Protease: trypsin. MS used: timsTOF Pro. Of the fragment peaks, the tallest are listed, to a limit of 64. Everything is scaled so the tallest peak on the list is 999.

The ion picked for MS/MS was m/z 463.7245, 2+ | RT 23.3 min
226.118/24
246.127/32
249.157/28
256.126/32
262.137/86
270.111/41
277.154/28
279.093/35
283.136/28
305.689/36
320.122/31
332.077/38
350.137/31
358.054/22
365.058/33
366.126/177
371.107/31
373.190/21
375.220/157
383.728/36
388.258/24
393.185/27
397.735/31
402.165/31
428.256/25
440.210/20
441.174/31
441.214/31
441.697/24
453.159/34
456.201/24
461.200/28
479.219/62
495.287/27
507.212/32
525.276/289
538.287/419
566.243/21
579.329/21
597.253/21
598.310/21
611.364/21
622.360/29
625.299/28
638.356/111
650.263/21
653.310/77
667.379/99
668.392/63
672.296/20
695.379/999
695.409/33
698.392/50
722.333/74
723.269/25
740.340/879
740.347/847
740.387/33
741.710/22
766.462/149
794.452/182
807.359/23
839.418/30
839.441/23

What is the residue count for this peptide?
8 residues.

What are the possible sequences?
SVSDYLDK (99%)

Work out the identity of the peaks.
262.137 -> y2; 375.220 -> y3; 538.287 -> y4; 653.310 -> y5; 740.347 -> y6; 839.418 -> y7; 722.333 -> y6-H2O; 256.126 -> b3-H2O; 366.126 -> SDY internal

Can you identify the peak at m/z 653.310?
At m/z 653.310 the ion is y5, which denotes the last 5 residues (DYLDK), charge 1+.

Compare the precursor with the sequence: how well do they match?
theoretical_mz=463.7269; error=-5.2 ppm.